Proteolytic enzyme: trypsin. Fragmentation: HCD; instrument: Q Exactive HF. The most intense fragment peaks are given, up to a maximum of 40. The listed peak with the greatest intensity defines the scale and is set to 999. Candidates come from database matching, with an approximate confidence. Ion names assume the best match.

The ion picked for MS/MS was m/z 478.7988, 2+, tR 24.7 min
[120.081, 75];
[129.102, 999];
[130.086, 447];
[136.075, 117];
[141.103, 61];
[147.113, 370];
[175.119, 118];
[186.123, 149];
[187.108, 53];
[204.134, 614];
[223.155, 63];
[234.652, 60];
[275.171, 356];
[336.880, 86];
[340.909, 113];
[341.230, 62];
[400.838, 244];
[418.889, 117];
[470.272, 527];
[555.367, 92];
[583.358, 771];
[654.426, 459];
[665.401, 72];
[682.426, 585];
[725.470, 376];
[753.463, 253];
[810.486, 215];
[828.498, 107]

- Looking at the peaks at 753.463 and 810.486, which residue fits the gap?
  The observed gap, 57.023, agrees with the residue mass of glycine (G), 57.021.

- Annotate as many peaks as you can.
  129.102 = y1-H2O, 583.358 = b5, 204.134 = y2, 682.426 = b6, 470.272 = b4, 654.426 = a6, 130.086 = y1-NH3, 725.470 = a7, 147.113 = y1, 275.171 = y3, 753.463 = b7, 810.486 = b8, 186.123 = y2-H2O, 665.401 = b6-NH3, 341.230 = b3, 187.108 = y2-NH3

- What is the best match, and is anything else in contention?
  RAIELVAGK (very strong, 99%)

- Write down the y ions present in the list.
  y1, y2 and y3.